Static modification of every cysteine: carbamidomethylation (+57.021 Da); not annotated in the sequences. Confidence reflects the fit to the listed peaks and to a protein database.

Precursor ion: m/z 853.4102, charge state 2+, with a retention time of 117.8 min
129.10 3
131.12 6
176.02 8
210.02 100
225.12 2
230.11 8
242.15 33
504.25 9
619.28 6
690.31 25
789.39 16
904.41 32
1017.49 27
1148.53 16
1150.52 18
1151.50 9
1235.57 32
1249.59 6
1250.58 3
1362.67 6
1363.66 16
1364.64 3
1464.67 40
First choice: IQTQSMLDVADNSGAR
Reliability: confident
Other contenders: none in contention
Modified residues: none
Chemical formula: C68H116N22O27S
Matched intensity: 58%
Cleavages seen: 9 of 15
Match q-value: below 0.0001
Source protein: Large ribosomal subunit protein uL14 (rplN, Q88QM5)
Neutral mass: 1704.806 Da
Annotated peaks: 225.12 -> b2-NH3 | 230.11 -> int QT | 242.15 -> b2 | 504.25 -> y5 | 619.28 -> y6 | 690.31 -> y7 | 789.39 -> y8 | 904.41 -> y9 | 1017.49 -> y10 | 1148.53 -> y11 | 1235.57 -> y12 | 1464.67 -> y14

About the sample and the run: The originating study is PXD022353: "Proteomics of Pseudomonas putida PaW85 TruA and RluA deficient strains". Sample species: Pseudomonas putida KT2440. Sample details: strain: PaW85 (KT2440 isogenic); material: whole cells; genotype: truA deletion; medium: M9 glucose + casamino acids; time: mid-log phase. Enzyme: trypsin. Instrument for these spectra: LTQ Orbitrap XL.